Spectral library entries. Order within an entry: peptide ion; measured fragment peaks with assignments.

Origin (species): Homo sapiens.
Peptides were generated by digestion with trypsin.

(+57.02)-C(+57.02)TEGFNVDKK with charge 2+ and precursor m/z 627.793
143.083 2
143.119 2
147.114 13 y1
155.083 9
159.078 4
171.078 6
175.120 12
183.079 2
184.074 3
185.130 10
190.066 19 a1
200.104 5
204.134 2
210.088 6
212.141 4
213.124 7
216.100 7
223.157 5
226.120 6
228.100 7
230.151 6
232.141 28
240.137 6
244.098 3
244.130 7
246.093 8
258.148 7
273.105 8
275.209 29 y2
291.115 9 a2
301.099 12 b2-H2O
319.107 15 b2
372.228 3 y3-H2O
387.203 3
390.238 18 y3
414.225 3
430.144 7 b3-H2O
448.156 7 b3
469.737 12
489.310 6 y4
505.172 7 b4
515.248 7
519.269 4 y9^2
564.779 2
597.293 5
603.349 7 y5
605.294 9
605.788 10
610.320 10
611.308 6
618.806 4
619.301 8
656.349 3
671.325 3
681.325 3
683.306 4
707.369 6
713.398 3
750.409 5 y6
766.288 5 b6
786.368 3
790.413 3 y7-NH3
794.435 8
807.443 50 y7
819.437 3
825.419 12
865.363 5 b7
902.418 9
914.437 3
918.478 11 y8-H2O
919.456 6 y8-NH3
936.487 74 y8
936.705 2
939.465 22
993.517 3
1004.450 13
1011.469 54
1037.531 35 y9
1047.510 6
1119.534 3
1349.643 59
1464.678 34
1624.706 100
1707.755 7
1725.759 90
1736.747 6
How sure: very likely, 90%